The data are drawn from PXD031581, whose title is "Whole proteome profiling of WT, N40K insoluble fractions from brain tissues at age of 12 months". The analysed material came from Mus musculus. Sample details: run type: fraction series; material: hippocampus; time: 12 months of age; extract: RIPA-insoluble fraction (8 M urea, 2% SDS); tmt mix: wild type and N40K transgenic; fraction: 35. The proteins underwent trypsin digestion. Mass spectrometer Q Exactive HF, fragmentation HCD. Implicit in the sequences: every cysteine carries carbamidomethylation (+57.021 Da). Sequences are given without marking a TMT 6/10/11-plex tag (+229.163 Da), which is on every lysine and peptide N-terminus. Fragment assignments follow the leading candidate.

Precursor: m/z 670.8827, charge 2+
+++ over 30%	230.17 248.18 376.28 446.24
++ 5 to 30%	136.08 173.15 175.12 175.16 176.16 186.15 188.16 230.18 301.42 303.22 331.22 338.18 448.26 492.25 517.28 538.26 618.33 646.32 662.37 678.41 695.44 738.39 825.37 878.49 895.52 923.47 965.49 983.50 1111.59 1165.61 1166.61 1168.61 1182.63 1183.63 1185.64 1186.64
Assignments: 376.28: y1 +K | 695.44: y3 +YR | 895.52: y5 +AE | 448.26: y5(2+) | 331.22: b1 +T | 446.24: b2 +D | 517.28: b3 +A | 646.32: b4 +E | 965.49: b6 +YR | 678.41: y3-NH3 | 878.49: y5-NH3 | 303.22: a1 | 618.33: a4 | 662.37: prec-NH3(2+) | 136.08: Imm-Y | 230.17: intact tag
Candidate peptides: {"TDAEYRK": "99%"}
Modified residues: only the fixed ones
Elemental formula: C53[13C]8H99N13[15N]2O18
Theoretical neutral mass: 1339.7502 Da
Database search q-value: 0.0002
From protein: Cytoplasmic FMR1-interacting protein 1 (Cyfip1, Q7TMB8)
Residues: 383-389
Precursor neutral mass: 1339.751 Da
Order taken from the database: Y5-R6